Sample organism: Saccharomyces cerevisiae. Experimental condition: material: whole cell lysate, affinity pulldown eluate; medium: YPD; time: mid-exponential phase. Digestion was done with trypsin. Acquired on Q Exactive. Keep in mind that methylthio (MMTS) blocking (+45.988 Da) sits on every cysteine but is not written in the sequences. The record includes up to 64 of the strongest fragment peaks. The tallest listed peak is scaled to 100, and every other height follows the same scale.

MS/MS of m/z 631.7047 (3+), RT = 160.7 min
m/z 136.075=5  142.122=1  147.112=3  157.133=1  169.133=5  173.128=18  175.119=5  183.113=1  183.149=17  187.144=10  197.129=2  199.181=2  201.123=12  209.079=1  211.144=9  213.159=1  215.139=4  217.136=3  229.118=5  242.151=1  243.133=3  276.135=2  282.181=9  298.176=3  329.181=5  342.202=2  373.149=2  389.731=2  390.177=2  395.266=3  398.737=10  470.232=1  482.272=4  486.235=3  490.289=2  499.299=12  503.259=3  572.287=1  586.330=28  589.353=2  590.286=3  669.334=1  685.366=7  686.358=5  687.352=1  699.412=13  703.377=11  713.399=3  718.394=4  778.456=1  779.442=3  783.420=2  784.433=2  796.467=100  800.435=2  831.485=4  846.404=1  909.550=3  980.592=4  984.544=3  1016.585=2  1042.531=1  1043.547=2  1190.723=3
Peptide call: SIQFNLPIAIPLSPQVR, confident, 99%
PTMs: none
Precursor mass error: +2.1 ppm
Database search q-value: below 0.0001
Source protein: SAGA complex/NuA4 acetyltransferase complex subunit TRA1 (TRA1, P38811)
Observed mass: 1892.092 Da
Annotation:
  175.119 y1
  499.299 y4
  586.330 y5
  699.412 y6
  796.467 y7
  398.737 y7^2
  909.550 y8
  980.592 y9
  1190.723 y11
  201.123 b2
  329.181 b3
  703.377 b6
  800.435 b7
  984.544 b9
  482.272 y4-NH3
  778.456 y7-H2O
  779.442 y7-NH3
  389.731 y7-H2O^2
  183.113 b2-H2O
  572.287 b5-H2O
  685.366 b6-H2O
  173.128 a2
  183.149 int(LP-CO)
  211.144 int(LP)
  242.151 int(IQ)
  276.135 int(QF)
  282.181 int(PIA)
  298.176 int(PLS)
  390.177 int(QFN)
  395.266 int(LPIA)
  503.259 int(IQFN)